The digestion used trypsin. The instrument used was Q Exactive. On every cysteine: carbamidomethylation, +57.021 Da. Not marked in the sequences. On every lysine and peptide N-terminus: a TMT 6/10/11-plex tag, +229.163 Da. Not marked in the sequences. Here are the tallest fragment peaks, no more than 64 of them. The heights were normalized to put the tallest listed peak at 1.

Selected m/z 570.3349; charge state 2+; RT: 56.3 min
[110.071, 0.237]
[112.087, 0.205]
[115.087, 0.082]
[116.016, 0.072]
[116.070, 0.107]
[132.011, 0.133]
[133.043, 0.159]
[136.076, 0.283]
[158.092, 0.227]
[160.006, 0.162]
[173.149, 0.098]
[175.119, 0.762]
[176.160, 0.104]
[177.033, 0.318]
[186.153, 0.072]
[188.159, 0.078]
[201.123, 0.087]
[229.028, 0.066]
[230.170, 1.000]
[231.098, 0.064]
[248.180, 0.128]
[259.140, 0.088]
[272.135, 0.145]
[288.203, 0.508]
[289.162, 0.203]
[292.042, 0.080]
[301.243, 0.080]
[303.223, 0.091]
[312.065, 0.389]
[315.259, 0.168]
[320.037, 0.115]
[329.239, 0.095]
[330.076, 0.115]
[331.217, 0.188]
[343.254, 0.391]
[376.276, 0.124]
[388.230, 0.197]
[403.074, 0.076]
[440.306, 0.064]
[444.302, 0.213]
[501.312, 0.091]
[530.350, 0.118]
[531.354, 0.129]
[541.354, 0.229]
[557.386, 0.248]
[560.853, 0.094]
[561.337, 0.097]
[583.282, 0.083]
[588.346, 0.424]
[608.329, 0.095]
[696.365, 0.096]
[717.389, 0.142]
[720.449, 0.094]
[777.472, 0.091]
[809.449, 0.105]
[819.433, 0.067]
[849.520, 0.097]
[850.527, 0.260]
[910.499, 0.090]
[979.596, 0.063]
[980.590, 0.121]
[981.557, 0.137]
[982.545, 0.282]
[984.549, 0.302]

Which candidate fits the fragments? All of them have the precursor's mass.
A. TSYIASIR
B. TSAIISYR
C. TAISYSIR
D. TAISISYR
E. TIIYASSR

TIIYASSR, option E. The number of matched b and y ions is 4 for A, 3 for B, 4 for C, 3 for D and 8 for E.

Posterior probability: 0.98
Fragment ions: {"y1+": 175.12, "y5+": 583.28, "y6+": 696.37, "y7+": 809.45, "b1+": 331.22, "b2+": 444.30, "b3+": 557.39, "b4+": 720.45, "y1-NH3+": 158.09, "a1+": 303.22, "imm(R-NH3)": 112.09, "imm(Y)": 136.08, "whole tag": 230.17}